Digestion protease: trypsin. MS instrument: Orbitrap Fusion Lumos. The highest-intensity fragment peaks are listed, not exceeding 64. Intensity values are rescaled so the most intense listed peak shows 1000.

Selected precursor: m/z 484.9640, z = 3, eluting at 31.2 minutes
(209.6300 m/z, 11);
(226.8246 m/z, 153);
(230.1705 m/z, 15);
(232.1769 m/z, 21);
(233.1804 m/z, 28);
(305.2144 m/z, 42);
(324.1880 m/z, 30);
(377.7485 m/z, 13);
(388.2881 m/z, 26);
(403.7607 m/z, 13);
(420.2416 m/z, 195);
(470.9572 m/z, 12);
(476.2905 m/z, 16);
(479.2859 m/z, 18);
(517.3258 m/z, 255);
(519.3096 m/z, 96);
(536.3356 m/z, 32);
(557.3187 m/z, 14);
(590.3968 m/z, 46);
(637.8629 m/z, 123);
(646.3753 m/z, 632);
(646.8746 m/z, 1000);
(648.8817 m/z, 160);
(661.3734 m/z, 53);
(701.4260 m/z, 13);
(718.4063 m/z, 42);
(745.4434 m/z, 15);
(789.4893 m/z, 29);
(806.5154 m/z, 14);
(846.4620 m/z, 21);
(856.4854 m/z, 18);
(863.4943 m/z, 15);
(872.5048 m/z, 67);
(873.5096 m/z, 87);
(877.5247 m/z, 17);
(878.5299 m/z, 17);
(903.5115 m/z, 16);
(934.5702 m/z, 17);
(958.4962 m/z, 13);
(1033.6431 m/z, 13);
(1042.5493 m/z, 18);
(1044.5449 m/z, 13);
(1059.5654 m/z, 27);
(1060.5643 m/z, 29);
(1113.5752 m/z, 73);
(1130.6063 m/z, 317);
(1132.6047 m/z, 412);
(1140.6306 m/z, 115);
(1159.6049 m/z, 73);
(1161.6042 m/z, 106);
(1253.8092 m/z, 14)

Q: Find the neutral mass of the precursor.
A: 1451.870 Da, i.e. (m/z − 1.00728) × 3.

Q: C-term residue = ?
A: R (arginine).

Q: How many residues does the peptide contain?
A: 7 residues in total.

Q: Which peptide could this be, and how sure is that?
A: (tmtpro)-DVQAQK(tmtpro)R (very high, 99%)

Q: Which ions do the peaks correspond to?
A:
y4 806.5154
y4++ 403.7607
y5 +Q 934.5702
y6 +V 1033.6431
y6++ 517.3258
b1 +(tmtpro)-D 420.2416
b2 +V 519.3096
b4 +QA 718.4063
b5 +Q 846.4620
y2-NH3 590.3968
y4-NH3 789.4893
precursor-NH3+++ 479.2859
intact tag 305.2144

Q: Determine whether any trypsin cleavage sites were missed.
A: The chain stayed uncut after K6, which makes 1.

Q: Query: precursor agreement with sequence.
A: With a calculated m/z of 484.9641, the error comes to -0.3 ppm.

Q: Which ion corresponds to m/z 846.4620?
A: The signal at m/z 846.4620 is annotated b5: the first 5 residues (DVQAQ), charge 1+.